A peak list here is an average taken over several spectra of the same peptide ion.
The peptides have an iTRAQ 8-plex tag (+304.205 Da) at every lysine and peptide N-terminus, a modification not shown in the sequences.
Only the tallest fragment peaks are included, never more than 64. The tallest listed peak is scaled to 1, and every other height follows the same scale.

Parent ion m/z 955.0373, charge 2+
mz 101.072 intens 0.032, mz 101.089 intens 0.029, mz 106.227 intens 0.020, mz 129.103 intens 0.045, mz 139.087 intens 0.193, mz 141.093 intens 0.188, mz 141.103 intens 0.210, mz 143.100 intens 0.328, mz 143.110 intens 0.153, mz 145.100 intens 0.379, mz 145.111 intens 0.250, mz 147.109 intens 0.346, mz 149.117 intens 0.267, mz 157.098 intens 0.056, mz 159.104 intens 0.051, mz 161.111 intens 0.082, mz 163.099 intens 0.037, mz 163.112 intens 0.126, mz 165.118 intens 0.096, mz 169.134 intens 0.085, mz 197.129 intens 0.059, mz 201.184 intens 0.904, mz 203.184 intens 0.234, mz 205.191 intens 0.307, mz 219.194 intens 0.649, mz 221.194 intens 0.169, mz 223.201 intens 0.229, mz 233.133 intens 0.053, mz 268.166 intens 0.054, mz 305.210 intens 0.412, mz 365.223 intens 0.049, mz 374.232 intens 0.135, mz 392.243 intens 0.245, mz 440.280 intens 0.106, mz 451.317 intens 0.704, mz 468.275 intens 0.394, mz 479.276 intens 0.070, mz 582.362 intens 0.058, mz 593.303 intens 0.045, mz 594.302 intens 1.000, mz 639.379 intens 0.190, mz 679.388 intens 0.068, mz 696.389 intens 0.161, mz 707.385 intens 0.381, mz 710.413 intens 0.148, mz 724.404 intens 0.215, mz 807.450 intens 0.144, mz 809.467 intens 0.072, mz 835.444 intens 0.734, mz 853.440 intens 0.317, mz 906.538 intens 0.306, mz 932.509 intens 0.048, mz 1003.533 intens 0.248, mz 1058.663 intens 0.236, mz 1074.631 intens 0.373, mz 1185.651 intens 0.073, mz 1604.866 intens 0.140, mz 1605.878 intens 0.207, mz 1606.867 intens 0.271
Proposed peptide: SSDIQPAPVAGMK 99%
Theoretical neutral mass: 1908.0600 Da
Intensity explained: 40%
From protein: Thiol:disulfide interchange protein DsbC (dsbC, P0AEG6)
Residues: 36-48
Stretches of unproven order: P6-A7, P8-V9
Matched peaks:
ion	m/z
immonium Q	101.072
internal APV	268.166
intact tag	305.210
internal PAPV	365.223
b1	392.243
y1	451.317
b2	479.276
y2	582.362
b3	594.302
y3	639.379
a4	679.388
b4	707.385
y4	710.413
a5	807.450
b5	835.444
y6	906.538
b7	1003.533
y8	1074.631
y9-NH3	1185.651

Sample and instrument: This sample is of Escherichia coli origin. MS2 fragmentation method: HCD.